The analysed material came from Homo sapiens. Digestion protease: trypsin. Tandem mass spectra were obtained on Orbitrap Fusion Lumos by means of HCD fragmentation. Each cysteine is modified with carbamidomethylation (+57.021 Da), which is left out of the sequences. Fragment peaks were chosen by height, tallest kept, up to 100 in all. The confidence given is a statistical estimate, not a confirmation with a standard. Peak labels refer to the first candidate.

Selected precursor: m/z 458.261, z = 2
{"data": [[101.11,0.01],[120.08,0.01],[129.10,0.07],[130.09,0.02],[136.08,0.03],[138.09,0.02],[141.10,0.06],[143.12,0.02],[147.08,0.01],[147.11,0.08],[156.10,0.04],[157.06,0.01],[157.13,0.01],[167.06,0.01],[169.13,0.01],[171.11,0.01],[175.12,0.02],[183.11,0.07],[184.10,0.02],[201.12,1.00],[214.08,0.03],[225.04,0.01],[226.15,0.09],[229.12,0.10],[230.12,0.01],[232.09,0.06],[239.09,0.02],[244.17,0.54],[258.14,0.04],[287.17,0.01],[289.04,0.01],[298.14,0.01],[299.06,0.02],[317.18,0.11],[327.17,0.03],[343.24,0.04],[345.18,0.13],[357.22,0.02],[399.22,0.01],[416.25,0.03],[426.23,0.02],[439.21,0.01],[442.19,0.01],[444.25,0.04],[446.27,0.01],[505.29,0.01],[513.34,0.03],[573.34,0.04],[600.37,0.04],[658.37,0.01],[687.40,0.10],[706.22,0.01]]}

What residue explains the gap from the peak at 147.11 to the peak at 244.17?
For a gap of 97.06, the match is proline (P), with residue mass 97.05.

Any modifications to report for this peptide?
No, nothing to report.

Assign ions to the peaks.
201.12 a2
244.17 y2
345.18 internal-LSSG
229.12 b2
687.40 y7
226.15 y2-H2O
147.11 y1
129.10 y1-H2O
232.09 internal-SSG
258.14 internal-SGL
343.24 y3
600.37 y6
214.08 internal-SSG-H2O
513.34 y5
130.09 y1-NH3
357.22 internal-SGLV
143.12 internal-GL-CO
442.19 b5-H2O
298.14 b3-H2O
101.11 Imm-K
171.11 internal-GL

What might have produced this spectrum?
DLSSGLVPK
Probability: 0.99
Could also be: none found

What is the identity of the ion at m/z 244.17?
m/z 244.17: y2, the last 2 residues (PK), charge 1+.

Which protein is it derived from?
Transcription termination factor 2 (TTF2, Q9UNY4), residues 177 to 185.